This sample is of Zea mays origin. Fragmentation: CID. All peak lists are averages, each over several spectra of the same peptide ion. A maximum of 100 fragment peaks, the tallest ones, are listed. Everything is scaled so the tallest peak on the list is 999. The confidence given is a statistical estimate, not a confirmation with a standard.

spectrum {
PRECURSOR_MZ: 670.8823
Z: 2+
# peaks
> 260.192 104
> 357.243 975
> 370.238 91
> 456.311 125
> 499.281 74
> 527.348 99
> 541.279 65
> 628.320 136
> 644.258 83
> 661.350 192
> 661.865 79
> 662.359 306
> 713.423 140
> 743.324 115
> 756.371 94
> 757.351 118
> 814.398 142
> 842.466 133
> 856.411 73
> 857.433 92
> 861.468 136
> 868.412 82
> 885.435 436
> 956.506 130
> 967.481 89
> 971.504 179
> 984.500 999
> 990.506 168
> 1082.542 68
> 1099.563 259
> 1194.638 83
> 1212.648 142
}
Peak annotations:
m/z 260.192: y2 +LK
m/z 357.243: y3 +P
m/z 456.311: y4 +V
m/z 527.348: y5 +A
m/z 713.423: y6 +W
m/z 842.466: y7 +E
m/z 971.504: y8 +E
m/z 1099.563: y9 +Q
m/z 1212.648: y10 +L
m/z 370.238: b3 +KLQ
m/z 499.281: b4 +E
m/z 628.320: b5 +E
m/z 814.398: b6 +W
m/z 885.435: b7 +A
m/z 984.500: b8 +V
m/z 541.279: b9(2+) +P
m/z 1194.638: b10 +L
m/z 1082.542: y9-NH3
m/z 868.412: b7-NH3
m/z 967.481: b8-NH3
m/z 857.433: a7
m/z 956.506: a8
m/z 661.865: parent-H2O(2+)
m/z 662.359: parent-NH3(2+)
Match: KLQEEWAVPLK
Certainty: confident, 99%
Formula: C63H101N15O17
Bonds covered: 10 of 10
Protein: Methylenetetrahydrofolate reductase (NADH) 1 (Q9SE94)
Organism: Zea mays